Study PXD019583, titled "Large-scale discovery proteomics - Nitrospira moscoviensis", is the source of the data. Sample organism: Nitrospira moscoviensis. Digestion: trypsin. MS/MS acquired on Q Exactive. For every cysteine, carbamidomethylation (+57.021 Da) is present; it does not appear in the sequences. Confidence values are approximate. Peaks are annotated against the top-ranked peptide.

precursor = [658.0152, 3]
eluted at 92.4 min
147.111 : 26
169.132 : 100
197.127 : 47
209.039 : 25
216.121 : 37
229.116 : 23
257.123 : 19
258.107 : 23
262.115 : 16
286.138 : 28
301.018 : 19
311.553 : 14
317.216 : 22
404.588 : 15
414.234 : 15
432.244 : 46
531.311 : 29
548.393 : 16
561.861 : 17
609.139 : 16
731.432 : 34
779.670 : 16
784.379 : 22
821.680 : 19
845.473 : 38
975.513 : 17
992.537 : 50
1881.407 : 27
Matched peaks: 147.111: y1; 317.216: y3; 432.244: y4; 531.311: y5; 731.432: y7; 845.473: y8; 992.537: y9; 257.123: b3; 784.379: b8; 414.234: y4-H2O; 975.513: y9-NH3; 169.132: internal-PV-CO; 197.127: internal-PV; 229.116: internal-EV; 258.107: internal-QE; 262.115: internal-FN; 286.138: internal-VEG
Call: AGQEVEGIPVFNTVVDAVK (prob. 99%)
Mods: none
Formula: C88H142N22O29
Theoretical neutral mass: 1971.0313 Da
Mass error: -3.8 ppm
Matched intensity: 72%
Backbone bonds with an ion: 9 of 18
Protein: Succinate--CoA ligase [ADP-forming] subunit alpha (sucD, A0A0K2G850)
Taxon: Nitrospira moscoviensis
Measured neutral mass: 1971.024 Da
Order not fixed by the main ion series: A1-Q3, E4-I8, P9-V10, T13-V14, A17-V18